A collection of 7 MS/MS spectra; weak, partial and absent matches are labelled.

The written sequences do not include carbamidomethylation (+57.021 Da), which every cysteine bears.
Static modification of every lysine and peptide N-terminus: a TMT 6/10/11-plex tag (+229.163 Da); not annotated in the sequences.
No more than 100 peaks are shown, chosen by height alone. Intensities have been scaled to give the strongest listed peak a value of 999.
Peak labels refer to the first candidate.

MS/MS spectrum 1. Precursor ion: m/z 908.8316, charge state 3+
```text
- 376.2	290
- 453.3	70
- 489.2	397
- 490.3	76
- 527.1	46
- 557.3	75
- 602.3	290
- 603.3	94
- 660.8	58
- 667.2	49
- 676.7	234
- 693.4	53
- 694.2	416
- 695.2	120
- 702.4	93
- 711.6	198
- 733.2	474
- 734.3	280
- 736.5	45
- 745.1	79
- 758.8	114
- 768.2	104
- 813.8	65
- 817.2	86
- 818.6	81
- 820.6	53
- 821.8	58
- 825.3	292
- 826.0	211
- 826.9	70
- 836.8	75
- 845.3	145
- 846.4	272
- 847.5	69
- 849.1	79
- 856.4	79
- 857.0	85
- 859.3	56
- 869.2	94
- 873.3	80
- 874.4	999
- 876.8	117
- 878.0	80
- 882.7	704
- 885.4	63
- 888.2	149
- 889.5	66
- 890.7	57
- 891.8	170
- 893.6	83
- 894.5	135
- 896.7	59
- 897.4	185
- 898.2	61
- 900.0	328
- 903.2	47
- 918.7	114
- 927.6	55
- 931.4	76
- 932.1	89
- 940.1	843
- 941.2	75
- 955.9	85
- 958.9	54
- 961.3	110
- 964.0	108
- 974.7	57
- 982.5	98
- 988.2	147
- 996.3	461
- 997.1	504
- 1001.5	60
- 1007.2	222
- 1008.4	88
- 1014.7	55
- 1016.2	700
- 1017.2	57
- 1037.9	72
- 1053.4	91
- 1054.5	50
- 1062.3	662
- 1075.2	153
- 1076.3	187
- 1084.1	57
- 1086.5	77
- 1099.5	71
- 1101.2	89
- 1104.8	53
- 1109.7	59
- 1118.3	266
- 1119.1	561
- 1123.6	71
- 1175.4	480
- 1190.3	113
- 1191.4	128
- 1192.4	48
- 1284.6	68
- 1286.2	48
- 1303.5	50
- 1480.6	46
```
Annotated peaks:
m/z 376.2: y1
m/z 453.3: b6 2+
m/z 489.2: y2
m/z 490.3: y2 M+1
m/z 557.3: b3
m/z 602.3: y3
m/z 603.3: y3 M+1
m/z 660.8: b10 2+
m/z 694.2: b4
m/z 695.2: b4 M+1
m/z 702.4: b11-H2O 2+ or y10 2+
m/z 711.6: b11 2+
m/z 733.2: y4
m/z 734.3: y4 M+1
m/z 758.8: b12-H2O 2+
m/z 768.2: b12 2+
m/z 825.3: b13 2+
m/z 836.8: y13 2+
m/z 846.4: y5
m/z 847.5: y5 M+1
m/z 873.3: b14-H2O 2+
m/z 882.7: b14 2+
m/z 940.1: b15 2+
m/z 996.3: b16 2+
m/z 1016.2: y16 2+
m/z 1062.3: b17 2+
m/z 1118.3: b18 2+
m/z 1175.4: b19 2+
m/z 1191.4: y19 2+
Proposed sequence: IITHPNFNGN(-nh3)TLDNDIMLIK
Match confidence: 30%
Other possibilities: IITHPNFN(-nh3)GNTLDNDIMLIK (30%); IITHPN(-nh3)FNGNTLDNDIMLIK (10%); something unlisted (30%)
Localization is not certain.

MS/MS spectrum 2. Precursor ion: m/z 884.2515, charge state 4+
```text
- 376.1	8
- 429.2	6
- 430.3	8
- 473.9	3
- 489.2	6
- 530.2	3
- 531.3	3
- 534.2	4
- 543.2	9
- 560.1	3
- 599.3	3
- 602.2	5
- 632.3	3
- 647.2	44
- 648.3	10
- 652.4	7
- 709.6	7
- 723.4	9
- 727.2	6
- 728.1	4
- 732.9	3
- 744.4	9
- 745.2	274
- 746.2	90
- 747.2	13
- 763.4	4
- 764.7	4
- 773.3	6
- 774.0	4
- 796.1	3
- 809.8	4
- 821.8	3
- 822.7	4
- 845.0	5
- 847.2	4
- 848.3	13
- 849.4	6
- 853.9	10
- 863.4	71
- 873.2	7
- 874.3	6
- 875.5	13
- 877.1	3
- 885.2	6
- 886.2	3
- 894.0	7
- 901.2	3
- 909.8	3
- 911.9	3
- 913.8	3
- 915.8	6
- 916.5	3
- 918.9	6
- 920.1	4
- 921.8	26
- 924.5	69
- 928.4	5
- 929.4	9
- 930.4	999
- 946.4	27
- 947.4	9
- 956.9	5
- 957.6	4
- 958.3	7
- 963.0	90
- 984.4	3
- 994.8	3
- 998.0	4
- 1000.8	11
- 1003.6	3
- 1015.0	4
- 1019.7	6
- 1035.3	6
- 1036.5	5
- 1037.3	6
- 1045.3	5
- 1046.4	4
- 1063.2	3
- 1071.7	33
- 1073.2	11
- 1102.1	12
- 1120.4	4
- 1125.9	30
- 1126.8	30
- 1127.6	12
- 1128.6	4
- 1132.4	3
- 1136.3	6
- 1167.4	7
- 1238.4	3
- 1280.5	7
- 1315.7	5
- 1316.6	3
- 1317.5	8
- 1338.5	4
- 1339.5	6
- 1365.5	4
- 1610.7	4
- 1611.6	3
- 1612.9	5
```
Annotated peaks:
m/z 647.2: y4
m/z 648.3: y4 M+1
m/z 745.2: b5
m/z 746.2: b5 M+1
m/z 930.4: y20 3+
m/z 946.4: y7
m/z 947.4: y7 M+1
m/z 963.0: b21 3+ or y21-NH3 3+
m/z 1071.7: y15 2+
Proposed sequence: SLLSDPTYRELIEQLQNKPSDLGTK as its M+1 isotope
Match confidence: 90%
Other possibilities: n/a

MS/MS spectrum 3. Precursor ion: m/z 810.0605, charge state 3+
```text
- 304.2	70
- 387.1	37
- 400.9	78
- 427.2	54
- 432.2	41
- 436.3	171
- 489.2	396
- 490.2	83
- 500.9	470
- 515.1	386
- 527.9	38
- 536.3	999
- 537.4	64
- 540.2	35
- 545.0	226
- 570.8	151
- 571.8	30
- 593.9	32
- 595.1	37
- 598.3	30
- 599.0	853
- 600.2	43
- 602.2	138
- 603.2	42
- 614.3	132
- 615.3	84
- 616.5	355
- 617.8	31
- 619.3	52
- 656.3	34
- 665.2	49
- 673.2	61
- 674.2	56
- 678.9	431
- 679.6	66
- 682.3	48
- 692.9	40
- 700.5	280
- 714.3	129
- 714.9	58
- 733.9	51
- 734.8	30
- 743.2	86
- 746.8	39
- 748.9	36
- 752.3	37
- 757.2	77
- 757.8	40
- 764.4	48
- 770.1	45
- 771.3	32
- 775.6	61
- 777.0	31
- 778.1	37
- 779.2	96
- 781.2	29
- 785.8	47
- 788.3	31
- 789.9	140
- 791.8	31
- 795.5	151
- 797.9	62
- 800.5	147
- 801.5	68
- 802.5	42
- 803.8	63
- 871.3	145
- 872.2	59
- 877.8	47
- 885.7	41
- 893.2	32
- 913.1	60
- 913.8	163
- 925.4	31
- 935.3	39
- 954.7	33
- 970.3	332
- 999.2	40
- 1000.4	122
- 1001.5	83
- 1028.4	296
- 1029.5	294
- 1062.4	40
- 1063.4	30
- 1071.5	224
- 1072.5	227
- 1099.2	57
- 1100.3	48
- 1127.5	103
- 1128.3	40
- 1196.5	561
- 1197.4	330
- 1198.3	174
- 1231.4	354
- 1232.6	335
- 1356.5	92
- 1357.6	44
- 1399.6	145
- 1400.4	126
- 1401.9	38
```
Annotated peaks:
m/z 304.2: y2
m/z 432.2: y3
m/z 436.3: b7 2+
m/z 489.2: y4
m/z 490.2: y4 M+1
m/z 500.9: b8 2+
m/z 515.1: b3 or y9 2+
m/z 536.3: b9 2+
m/z 599.0: y11 2+
m/z 602.2: y5
m/z 603.2: y5 M+1
m/z 614.3: b4
m/z 616.5: b10 2+
m/z 678.9: y12 2+
m/z 700.5: b12 2+
m/z 714.3: y13 2+
m/z 743.2: b5
m/z 748.9: b13 2+
m/z 779.2: y14 2+
m/z 800.5: b6
m/z 801.5: b6 M+1
m/z 871.3: b7
m/z 872.2: b7 M+1
m/z 877.8: b15 2+
m/z 913.8: b16 2+
m/z 970.3: b17 2+
m/z 1000.4: b8
m/z 1001.5: b8 M+1
m/z 1028.4: y9
m/z 1062.4: b19 2+
m/z 1071.5: b9
m/z 1127.5: b20 2+
m/z 1196.5: y11
m/z 1197.4: y11 M+1
m/z 1231.4: b10
m/z 1232.6: b10 M+1
m/z 1356.5: y12
m/z 1357.6: y12 M+1
m/z 1399.6: b12
m/z 1400.4: b12 M+1
Proposed sequence: EGVVEGAEACPAPEEALGQER as its M+1 isotope
Match confidence: 99%
Other possibilities: n/a

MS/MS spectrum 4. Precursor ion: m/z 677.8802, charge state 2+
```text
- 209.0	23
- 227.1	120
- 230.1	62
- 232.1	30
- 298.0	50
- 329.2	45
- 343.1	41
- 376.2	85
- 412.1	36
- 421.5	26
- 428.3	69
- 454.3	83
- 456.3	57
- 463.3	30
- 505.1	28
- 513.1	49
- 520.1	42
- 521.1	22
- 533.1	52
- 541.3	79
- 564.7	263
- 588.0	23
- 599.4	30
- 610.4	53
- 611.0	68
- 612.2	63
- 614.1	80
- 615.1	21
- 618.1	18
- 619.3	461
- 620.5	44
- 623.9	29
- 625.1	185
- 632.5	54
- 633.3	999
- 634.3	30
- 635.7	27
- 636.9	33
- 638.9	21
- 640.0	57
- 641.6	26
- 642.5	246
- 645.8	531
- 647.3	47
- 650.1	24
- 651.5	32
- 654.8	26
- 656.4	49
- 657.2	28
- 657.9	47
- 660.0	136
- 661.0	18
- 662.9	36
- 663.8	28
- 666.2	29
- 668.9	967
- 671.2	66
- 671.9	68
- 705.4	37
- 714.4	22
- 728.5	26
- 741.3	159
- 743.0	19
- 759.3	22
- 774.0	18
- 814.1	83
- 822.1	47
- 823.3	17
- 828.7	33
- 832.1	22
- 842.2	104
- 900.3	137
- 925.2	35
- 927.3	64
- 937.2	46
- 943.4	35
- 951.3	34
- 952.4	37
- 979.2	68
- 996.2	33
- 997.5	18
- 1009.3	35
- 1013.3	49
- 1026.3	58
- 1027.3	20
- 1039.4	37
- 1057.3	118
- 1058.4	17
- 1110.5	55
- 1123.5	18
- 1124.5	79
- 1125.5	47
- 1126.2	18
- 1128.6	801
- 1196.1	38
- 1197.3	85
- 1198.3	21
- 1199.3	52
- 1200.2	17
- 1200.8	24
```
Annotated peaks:
m/z 209.0: y2-H2O
m/z 227.1: y2
m/z 298.0: y3
m/z 329.2: b1
m/z 412.1: y4
m/z 428.3: b2
m/z 541.3: b3
m/z 614.1: y6
m/z 615.1: y6 M+1
m/z 633.3: b10 2+
m/z 668.9: precursor-H2O 2+
m/z 741.3: b5
m/z 814.1: y8
m/z 842.2: b6
m/z 927.3: y9
m/z 943.4: b7
m/z 1009.3: y10-NH3
m/z 1026.3: y10
m/z 1027.3: y10 M+1
m/z 1039.4: b8-H2O
m/z 1057.3: b8
m/z 1058.4: b8 M+1
m/z 1110.5: b9-H2O
m/z 1128.6: b9
Proposed sequence: VVLAETTNAHA
Match confidence: 99%
Other possibilities: n/a

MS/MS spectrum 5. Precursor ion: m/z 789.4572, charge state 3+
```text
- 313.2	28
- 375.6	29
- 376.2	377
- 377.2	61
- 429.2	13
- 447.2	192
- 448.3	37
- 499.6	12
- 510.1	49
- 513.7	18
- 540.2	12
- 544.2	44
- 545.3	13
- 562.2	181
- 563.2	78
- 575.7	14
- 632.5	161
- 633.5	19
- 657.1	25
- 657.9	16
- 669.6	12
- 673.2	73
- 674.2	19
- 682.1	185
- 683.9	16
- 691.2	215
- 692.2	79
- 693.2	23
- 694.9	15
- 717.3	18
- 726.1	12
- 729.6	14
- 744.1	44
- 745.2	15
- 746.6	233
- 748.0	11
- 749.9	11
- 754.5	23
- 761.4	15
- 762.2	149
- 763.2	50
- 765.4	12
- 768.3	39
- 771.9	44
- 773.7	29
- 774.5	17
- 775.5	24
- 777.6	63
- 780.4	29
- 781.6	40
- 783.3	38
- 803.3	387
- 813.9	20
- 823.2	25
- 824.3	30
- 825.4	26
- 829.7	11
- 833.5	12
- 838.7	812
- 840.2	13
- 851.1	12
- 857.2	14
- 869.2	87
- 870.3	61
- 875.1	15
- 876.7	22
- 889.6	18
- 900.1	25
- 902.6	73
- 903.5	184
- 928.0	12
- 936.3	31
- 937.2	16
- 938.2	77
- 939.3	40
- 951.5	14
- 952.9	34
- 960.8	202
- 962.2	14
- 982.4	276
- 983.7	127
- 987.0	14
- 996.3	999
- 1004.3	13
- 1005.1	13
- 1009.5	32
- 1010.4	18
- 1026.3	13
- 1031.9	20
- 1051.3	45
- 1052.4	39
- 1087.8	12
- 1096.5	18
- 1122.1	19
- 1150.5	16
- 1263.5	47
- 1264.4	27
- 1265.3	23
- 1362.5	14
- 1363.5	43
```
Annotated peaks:
m/z 376.2: y1
m/z 377.2: y1 M+1
m/z 447.2: y2
m/z 448.3: y2 M+1
m/z 544.2: y3-H2O
m/z 545.3: y3-H2O M+1
m/z 562.2: y3
m/z 563.2: y3 M+1
m/z 632.5: b10 2+
m/z 682.1: b11 2+
m/z 691.2: y4
m/z 692.2: y4 M+1
m/z 746.6: b12 2+
m/z 762.2: y5
m/z 763.2: y5 M+1
m/z 803.3: b13 2+
m/z 838.7: b14 2+
m/z 869.2: b6
m/z 870.3: b6 M+1
m/z 903.5: b15 2+
m/z 960.8: b16 2+
m/z 982.4: b7
m/z 996.3: b17 2+
m/z 1263.5: b10
m/z 1264.4: b10 M+1
Proposed sequence: QLSQ(-nh3)SLLPAIVELAEDAK
Match confidence: 40%
Other possibilities: Q(-nh3)LSQSLLPAIVELAEDAK (25%); something unlisted (35%)
Localization is not certain.

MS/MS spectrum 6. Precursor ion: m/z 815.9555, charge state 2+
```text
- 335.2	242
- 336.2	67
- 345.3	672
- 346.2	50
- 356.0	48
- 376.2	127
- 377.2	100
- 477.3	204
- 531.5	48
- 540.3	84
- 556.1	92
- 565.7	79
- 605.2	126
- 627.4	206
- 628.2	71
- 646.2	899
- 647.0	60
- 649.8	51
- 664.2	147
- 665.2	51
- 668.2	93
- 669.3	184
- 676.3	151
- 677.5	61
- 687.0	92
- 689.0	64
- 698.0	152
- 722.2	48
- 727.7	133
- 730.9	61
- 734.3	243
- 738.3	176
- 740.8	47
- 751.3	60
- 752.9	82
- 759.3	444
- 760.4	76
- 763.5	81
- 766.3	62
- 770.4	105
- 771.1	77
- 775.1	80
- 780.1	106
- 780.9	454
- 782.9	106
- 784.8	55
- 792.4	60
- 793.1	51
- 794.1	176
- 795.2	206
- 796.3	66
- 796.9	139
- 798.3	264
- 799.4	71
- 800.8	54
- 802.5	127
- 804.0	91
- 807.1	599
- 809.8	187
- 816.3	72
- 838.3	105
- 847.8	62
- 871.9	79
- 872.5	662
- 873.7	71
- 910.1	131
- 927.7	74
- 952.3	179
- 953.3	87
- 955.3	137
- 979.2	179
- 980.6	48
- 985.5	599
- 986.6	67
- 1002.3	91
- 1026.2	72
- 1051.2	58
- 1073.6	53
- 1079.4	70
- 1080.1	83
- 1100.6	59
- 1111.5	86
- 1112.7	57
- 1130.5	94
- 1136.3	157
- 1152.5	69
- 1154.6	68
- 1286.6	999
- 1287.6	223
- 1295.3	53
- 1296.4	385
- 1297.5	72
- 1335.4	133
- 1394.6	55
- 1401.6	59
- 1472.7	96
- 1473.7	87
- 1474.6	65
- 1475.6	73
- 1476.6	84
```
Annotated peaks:
m/z 345.3: b1
m/z 376.2: y1
m/z 477.3: y2
m/z 605.2: y3
m/z 646.2: b4
m/z 647.0: b4 M+1
m/z 676.3: y4
m/z 677.5: y4 M+1
m/z 759.3: b5
m/z 760.4: b5 M+1
m/z 807.1: precursor-H2O 2+
m/z 838.3: b6-H2O
m/z 872.5: y6
m/z 873.7: y6 M+1
m/z 985.5: y7
m/z 986.6: y7 M+1
m/z 1100.6: y8
m/z 1154.6: b9
m/z 1286.6: y10
m/z 1287.6: y10 M+1
Proposed sequence: N(deam)GEDIPVAQTK
Match confidence: 99%
Other possibilities: n/a

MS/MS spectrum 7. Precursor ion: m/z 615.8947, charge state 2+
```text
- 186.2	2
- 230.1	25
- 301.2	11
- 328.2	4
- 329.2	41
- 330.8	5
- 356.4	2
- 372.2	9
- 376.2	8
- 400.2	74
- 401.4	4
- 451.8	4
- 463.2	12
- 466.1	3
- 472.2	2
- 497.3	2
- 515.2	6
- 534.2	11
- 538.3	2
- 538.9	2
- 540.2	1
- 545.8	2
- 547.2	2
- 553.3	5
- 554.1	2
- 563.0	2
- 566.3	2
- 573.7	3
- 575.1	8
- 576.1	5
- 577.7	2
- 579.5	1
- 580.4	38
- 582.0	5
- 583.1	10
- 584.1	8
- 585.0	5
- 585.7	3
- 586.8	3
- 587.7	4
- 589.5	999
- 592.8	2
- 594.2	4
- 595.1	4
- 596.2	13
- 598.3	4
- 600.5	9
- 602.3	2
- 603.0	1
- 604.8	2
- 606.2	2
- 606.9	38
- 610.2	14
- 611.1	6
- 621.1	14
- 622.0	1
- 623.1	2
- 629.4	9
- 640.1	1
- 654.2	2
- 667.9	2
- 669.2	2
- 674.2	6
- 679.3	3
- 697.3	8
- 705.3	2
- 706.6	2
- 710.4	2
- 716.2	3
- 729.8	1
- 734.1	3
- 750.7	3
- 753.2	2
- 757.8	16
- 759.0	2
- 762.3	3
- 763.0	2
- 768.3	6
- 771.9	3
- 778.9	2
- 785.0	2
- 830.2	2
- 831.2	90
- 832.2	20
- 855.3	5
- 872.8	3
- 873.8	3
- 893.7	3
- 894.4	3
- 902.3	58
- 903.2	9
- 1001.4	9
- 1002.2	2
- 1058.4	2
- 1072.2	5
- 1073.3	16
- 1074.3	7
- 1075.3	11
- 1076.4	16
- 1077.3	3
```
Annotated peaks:
m/z 329.2: b1
m/z 400.2: b2
m/z 606.9: precursor-H2O 2+
m/z 831.2: y6
m/z 832.2: y6 M+1
m/z 902.3: y7
m/z 903.2: y7 M+1
Proposed sequence: VAPLSASK
Match confidence: 99%
Other possibilities: n/a

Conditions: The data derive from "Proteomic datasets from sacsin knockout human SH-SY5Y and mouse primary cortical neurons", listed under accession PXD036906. Sample from Mus musculus. The digest was prepared with trypsin. Fragmentation was done with CID. Fragment tolerance: 0.5 m/z.